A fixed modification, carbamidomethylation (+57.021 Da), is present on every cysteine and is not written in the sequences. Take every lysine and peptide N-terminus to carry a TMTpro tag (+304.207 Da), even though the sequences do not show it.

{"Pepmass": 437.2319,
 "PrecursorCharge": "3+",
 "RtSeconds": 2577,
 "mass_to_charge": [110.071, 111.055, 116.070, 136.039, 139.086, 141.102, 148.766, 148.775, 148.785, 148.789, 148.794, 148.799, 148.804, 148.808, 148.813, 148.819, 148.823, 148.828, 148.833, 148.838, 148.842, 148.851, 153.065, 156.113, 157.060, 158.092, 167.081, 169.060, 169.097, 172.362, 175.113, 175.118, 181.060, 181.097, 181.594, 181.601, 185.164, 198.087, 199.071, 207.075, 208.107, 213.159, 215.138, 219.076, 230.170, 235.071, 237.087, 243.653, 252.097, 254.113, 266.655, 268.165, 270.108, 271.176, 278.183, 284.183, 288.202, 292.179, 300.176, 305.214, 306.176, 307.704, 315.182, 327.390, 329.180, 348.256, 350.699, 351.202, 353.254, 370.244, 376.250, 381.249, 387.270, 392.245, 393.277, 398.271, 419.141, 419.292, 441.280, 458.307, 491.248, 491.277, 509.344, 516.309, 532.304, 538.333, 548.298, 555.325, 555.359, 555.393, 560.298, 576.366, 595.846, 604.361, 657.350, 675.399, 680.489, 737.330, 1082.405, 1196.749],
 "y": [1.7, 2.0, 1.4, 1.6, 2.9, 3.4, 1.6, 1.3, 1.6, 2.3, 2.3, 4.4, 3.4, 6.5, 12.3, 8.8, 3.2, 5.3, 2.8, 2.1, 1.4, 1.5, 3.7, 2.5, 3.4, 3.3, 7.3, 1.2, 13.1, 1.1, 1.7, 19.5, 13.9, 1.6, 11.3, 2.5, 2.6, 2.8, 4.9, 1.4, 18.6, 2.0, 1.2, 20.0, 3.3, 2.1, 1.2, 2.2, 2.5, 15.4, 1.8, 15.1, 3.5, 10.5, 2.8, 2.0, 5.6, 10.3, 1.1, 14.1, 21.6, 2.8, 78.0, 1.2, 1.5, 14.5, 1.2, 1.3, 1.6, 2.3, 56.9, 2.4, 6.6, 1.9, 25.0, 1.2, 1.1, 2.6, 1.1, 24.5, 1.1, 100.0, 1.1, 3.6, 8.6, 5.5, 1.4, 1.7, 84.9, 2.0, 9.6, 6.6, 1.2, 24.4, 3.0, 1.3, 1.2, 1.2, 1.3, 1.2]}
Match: ADS[Phospho]PPAVIR
Certainty: 99%
Modifications: phosphorylation on S3 | Molecular formula: C48[13C]7H94N13[15N]2O19P | Precursor error: -1.9 ppm | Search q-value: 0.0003 | Order not fixed by the main ion series: S3-P4
Ions assigned:
175.118	y1+
288.202	y2+
387.270	y3+
458.307	y4+
555.359	y5+
278.183	y5++
376.250	b1+
491.277	b2+
158.092	y1-NH3+
271.176	y2-NH3+
370.244	y3-NH3+
441.280	y4-NH3+
538.333	y5-NH3+
560.298	b3-H3PO4+
657.350	b4-H3PO4+
348.256	a1+
141.102	int. PA-CO
169.097	int. PA
185.164	int. VI-CO
213.159	int. VI
268.165	int. PAV
381.249	int. PAVI
305.214	whole tag

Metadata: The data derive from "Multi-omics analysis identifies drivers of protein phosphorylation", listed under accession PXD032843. The sample derives from Mus musculus. Recorded for this sample: strain: Collaborative Cross strains (mixed in multiplex); material: heart; treatment: fasted 6 hours; extract: Fe-NTA phosphopeptide enrichment; multiplexed samples: male and female mice of 58 Collaborative Cross strains plus pooled reference. The proteins underwent trypsin digestion. Ions fragmented via HCD.